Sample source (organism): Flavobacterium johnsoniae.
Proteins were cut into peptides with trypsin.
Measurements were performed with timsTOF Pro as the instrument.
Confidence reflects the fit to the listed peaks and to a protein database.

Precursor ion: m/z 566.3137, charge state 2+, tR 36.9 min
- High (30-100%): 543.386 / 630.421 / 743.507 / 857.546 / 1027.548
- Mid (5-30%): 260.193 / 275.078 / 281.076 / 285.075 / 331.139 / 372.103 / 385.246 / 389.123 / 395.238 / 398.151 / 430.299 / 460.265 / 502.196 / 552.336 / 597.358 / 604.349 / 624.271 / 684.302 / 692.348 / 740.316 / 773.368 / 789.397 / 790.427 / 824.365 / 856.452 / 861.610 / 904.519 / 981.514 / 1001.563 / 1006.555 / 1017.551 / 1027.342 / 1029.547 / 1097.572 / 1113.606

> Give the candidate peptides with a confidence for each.
NC[Carbamidomethyl]NLSLAVLK
Assignment confidence: 99%
Also possible: none

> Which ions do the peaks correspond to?
260.193  y2
275.078  b2
372.103  b3-NH3
385.246  internal LSLA
389.123  b3
430.299  y4
543.386  y5
630.421  y6
684.302  b6-H2O
743.507  y7
773.368  b7
857.546  y8

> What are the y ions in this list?
y2, y4, y5, y6, y7 and y8.

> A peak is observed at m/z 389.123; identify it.
That peak, m/z 389.123, is b3: the first 3 residues (NCN), charge 1+.

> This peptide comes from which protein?
Uncharacterized protein YjbI, contains pentapeptide repeats (SAMN05444388_103163, A0A1M5KRE9), residues 53 to 62 (other genes whose proteins hold it: 1).

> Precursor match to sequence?
Using the theoretical m/z of 566.3132, one obtains an error of +0.9 ppm.